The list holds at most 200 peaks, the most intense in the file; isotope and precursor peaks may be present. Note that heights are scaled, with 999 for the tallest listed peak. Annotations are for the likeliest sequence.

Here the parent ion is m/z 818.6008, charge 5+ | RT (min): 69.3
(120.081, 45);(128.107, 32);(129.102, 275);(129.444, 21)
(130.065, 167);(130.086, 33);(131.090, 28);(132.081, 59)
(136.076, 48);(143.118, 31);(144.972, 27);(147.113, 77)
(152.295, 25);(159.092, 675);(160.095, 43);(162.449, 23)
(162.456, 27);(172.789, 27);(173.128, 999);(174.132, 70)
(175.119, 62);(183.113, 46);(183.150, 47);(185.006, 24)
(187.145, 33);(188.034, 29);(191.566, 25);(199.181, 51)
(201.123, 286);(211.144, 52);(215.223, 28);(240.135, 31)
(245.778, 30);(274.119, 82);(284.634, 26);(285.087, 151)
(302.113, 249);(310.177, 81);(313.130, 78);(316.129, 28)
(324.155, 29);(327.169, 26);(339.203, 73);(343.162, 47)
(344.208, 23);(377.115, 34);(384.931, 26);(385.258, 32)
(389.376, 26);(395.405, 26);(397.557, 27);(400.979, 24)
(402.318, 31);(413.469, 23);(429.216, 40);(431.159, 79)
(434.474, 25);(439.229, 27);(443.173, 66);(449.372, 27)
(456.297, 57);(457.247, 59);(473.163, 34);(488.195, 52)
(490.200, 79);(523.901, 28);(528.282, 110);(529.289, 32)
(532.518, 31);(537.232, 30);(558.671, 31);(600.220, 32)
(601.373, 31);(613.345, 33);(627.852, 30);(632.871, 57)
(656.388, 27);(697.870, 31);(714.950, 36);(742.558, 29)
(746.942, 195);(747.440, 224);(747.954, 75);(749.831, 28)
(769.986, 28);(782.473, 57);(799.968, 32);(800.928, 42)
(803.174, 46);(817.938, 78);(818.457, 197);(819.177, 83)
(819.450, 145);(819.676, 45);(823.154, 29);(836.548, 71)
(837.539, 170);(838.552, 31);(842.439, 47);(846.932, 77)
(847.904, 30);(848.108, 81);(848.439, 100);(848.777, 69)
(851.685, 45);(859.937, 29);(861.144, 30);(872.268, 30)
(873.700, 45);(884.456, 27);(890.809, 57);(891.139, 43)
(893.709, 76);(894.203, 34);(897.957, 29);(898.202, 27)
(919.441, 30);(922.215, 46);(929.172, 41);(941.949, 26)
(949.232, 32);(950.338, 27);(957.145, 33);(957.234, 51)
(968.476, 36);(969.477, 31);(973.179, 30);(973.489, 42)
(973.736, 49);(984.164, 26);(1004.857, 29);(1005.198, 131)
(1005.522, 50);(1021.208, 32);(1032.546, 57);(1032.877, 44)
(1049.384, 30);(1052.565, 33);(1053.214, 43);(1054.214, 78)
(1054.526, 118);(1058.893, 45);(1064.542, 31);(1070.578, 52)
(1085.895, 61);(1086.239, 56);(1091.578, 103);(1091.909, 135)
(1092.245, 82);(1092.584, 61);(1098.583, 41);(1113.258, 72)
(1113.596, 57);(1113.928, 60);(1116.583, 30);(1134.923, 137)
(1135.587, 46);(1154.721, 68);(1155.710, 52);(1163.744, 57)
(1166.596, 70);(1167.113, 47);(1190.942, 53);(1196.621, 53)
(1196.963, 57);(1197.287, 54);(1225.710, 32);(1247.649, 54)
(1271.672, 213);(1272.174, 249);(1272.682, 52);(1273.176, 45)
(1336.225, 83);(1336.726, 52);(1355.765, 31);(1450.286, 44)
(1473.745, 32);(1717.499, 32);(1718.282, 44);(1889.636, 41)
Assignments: 147.113 y1 +K, 310.177 y2 +Y, 457.247 y3 +F, 528.282 y4 +A, 201.123 b2 +TV, 129.102 y1-18, 130.086 y1-17, 183.113 b2-18, 173.128 a2, 343.162 int(NDI), 377.115 int(M[Oxidation]ND), 429.216 int(WEL), 431.159 int(DWE), 488.195 int(WDW), 490.200 int(LM[Oxidation]ND), 120.081 imm F, 136.076 imm Y, 159.092 imm W, 160.095 imm W iso1, 174.132 a2 iso1, 529.289 y4 iso1
Ranked matches:
1. TVWDWELM[Oxidation]NDIKPIWQRPSKEVEEDEYKAFYK [60%]

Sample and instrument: Sample from Homo sapiens. Recorded for this sample: clinical group: histologically normal; time: fetal; material: gut; extract: basic reversed-phase peptide fractionation; method: basic reversed-phase fractionation, LTQ Orbitrap Elite; fraction: 02. Cleavage enzyme: trypsin. Acquired with HCD fragmentation.